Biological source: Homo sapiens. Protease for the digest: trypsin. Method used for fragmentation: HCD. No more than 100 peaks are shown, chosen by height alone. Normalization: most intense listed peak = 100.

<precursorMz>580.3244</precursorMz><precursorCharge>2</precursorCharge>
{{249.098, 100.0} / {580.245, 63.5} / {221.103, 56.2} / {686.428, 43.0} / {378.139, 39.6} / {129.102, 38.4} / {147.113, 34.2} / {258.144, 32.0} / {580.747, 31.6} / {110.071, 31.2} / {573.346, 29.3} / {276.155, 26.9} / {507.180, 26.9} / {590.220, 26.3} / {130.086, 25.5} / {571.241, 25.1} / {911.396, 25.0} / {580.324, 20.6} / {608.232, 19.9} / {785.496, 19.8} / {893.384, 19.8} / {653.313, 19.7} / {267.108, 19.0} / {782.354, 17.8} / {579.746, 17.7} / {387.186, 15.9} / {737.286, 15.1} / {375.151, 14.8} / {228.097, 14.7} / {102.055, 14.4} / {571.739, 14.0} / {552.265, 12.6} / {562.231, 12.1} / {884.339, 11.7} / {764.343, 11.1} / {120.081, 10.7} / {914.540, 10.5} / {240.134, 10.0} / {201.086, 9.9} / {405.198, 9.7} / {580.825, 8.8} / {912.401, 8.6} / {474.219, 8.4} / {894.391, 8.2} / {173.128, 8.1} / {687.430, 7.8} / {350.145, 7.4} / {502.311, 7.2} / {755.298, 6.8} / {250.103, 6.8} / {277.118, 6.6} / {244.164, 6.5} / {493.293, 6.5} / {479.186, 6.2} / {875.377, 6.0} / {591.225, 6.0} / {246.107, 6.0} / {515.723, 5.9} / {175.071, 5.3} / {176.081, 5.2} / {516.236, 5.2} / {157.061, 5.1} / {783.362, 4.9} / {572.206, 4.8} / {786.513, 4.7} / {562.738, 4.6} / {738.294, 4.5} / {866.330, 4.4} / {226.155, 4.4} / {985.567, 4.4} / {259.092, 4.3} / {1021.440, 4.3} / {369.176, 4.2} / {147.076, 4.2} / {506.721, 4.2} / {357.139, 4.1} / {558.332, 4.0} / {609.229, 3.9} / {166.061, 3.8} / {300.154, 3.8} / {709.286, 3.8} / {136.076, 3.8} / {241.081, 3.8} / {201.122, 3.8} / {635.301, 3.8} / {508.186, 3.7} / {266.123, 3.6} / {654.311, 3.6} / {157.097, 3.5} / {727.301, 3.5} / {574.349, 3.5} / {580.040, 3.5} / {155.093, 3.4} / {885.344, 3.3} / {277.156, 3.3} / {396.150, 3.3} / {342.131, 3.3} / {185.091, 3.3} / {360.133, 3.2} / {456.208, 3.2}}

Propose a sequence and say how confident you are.
SSAEVIAQARK
Estimated probability: 0.99

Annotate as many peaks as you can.
147.113: y1, 502.311: y4, 573.346: y5, 686.428: y6, 785.496: y7, 914.540: y8, 985.567: y9, 493.293: y9^2, 175.071: b2, 246.107: b3, 375.151: b4, 474.219: b5, 129.102: y1-H2O, 130.086: y1-NH3, 157.061: b2-H2O, 228.097: b3-H2O, 357.139: b4-H2O, 456.208: b5-H2O, 147.076: a2, 580.324: precursor^2, 300.154: int. AEV, 387.186: int. SAEV, 102.055: imm E, 574.349: y5 isotope, 580.825: precursor^2 isotope, 687.430: y6 isotope

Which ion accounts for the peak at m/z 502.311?
The ion observed at m/z 502.311 is y4. It represents the last 4 residues (QARK), charge 1+.